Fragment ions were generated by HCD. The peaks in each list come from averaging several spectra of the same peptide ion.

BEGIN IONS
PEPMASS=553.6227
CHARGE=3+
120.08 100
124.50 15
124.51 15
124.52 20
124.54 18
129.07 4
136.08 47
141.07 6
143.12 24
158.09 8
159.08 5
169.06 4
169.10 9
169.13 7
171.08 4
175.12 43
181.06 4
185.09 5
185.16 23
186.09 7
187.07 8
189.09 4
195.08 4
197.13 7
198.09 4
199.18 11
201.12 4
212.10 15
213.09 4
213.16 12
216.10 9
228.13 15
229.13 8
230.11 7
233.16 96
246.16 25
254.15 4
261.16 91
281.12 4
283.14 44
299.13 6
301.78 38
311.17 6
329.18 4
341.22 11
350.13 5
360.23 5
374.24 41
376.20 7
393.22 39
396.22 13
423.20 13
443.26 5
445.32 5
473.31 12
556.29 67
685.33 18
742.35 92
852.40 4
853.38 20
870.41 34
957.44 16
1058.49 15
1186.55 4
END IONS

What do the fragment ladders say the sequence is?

With m/z 553.6227 and charge 3+, the precursor has a neutral mass of 1657.846 Da.

From the C-terminus, the y series, with water plus one proton (19.018) as its origin:
y1 175.12: +156.10 = R
y2 246.16: +71.04 = A
y3 393.22: +147.06 = F
y4 556.29: +163.07 = Y
y5 685.33: +129.04 = E
y6 742.35: +57.02 = G
y7 870.41: +128.06 = Q
y8 957.44: +87.03 = S
y9 1058.49: +101.05 = T
y10 1186.55: +128.06 = Q
Taking the last y ion from MH+ leaves 472.30 = a gap, not read here

Stepping through the b ions from the N-terminus, beginning from a proton (1.007):
b2 261.16: +260.15 = a gap that could be F + L/I
b3 374.24: +113.08 = L/I
b4 473.31: +99.07 = V

From these steps alone: [260.15 Da]LVQTSQGEYFAR. Each L may be isoleucine.

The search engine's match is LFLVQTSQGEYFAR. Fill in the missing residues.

260.15 = LF (calculated 260.152)
Calculated mass 1657.846 Da; observed 1657.846 Da.

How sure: 99%
Peak annotations: 120.08 F immonium, 136.08 Y immonium, 158.09 y1-NH3+, 159.08 internal GE-CO, 169.06 internal GE-H2O, 171.08 internal TS-H2O, 175.12 y1+, 185.16 internal LV-CO, 186.09 internal QG, 187.07 internal GE, 189.09 internal TS, 198.09 internal SQ-H2O, 212.10 internal QT-H2O, 213.16 internal LV, 216.10 internal SQ, 228.13 internal VQ, 229.13 y2-NH3+, 230.11 internal QT, 233.16 a2+, 246.16 y2+, 261.16 b2+, 311.17 internal VQT-H2O, 329.18 internal VQT, 341.22 internal LVQ, 350.13 internal GEY, 360.23 internal FLV, 374.24 b3+, 376.20 y3-NH3+, 393.22 y3+, 445.32 a4+, 473.31 b4+, 556.29 y4+, 685.33 y5+, 742.35 y6+, 852.40 y7-H2O+, 853.38 y7-NH3+, 870.41 y7+, 957.44 y8+, 1058.49 y9+, 1186.55 y10+